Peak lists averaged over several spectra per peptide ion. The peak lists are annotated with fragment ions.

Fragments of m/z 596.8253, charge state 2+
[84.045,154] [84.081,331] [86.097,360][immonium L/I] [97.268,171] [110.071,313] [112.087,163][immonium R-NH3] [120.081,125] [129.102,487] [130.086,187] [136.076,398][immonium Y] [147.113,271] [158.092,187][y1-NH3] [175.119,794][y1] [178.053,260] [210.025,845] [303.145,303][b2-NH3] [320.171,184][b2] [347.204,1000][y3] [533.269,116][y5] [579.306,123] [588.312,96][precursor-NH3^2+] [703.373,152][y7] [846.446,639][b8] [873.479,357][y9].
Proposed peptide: YRGIAVADTAR, 0.99
Modified residues: none
Formula: C51H85N17O16
Theoretical neutral mass: 1191.6360 Da
Intensity explained: 59%
Bond coverage: 5 of 10
Source protein: Probable HTH-type transcriptional regulator YhaJ (yhaJ, P67660)
Residues whose order the peaks leave open: Y1-R2, G3-I4, A5-V6, A7-D8, T9-A10

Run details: Material from Escherichia coli was analysed. The method of fragmentation was HCD.